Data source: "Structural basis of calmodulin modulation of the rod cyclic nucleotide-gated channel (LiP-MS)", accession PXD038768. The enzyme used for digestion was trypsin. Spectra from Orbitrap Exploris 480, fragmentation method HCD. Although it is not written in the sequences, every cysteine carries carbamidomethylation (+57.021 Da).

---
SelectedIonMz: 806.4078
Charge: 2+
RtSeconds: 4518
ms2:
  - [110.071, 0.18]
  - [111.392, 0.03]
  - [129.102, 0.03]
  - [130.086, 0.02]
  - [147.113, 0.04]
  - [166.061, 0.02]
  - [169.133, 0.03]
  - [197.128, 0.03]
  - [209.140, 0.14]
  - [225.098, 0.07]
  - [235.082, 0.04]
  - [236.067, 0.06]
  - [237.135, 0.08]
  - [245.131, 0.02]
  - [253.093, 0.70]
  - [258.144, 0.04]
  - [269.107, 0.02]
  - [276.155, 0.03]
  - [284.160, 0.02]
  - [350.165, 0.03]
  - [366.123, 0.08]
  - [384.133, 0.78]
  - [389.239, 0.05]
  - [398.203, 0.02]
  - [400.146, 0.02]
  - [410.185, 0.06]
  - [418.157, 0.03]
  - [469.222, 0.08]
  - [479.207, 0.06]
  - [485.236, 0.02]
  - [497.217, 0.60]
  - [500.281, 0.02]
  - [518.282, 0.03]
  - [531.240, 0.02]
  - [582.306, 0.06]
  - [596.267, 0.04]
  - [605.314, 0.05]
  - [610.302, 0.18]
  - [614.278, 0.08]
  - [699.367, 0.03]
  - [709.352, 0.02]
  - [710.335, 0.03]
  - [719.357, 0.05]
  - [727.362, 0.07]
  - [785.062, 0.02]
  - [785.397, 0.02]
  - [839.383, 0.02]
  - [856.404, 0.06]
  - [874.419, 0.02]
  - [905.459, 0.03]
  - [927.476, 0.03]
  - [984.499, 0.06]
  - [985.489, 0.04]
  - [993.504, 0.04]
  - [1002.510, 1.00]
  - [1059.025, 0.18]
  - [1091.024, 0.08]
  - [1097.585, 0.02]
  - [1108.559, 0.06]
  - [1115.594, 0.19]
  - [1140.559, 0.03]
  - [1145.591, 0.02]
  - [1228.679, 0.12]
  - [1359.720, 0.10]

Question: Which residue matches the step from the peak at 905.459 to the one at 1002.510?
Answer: The step is 97.051; proline (P) has residue mass 97.053 and matches it.

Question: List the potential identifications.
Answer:
* DHMLIPVSNSELEK, 0.99

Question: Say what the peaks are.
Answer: 147.113 = y1 | 276.155 = y2 | 389.239 = y3 | 518.282 = y4 | 605.314 = y5 | 719.357 = y6 | 905.459 = y8 | 1002.510 = y9 | 1115.594 = y10 | 1228.679 = y11 | 1359.720 = y12 | 253.093 = b2 | 384.133 = b3 | 497.217 = b4 | 610.302 = b5 | 129.102 = y1-H2O | 130.086 = y1-NH3 | 258.144 = y2-H2O | 984.499 = y9-H2O | 985.489 = y9-NH3 | 1097.585 = y10-H2O | 235.082 = b2-H2O | 366.123 = b3-H2O | 479.207 = b4-H2O | 225.098 = a2 | 469.222 = a4 | 582.306 = a5 | 169.133 = int(PV-CO) | 197.128 = int(PV) | 245.131 = int(ML) | 269.107 = int(HM) | 284.160 = int(PVS) | 398.203 = int(PVSN) | 418.157 = int(SNSE) | 485.236 = int(PVSNS) | 614.278 = int(PVSNSE) | 110.071 = immonium H

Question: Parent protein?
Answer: N(G),N(G)-dimethylarginine dimethylaminohydrolase 1 (DDAH1, P56965), residues 254 to 267.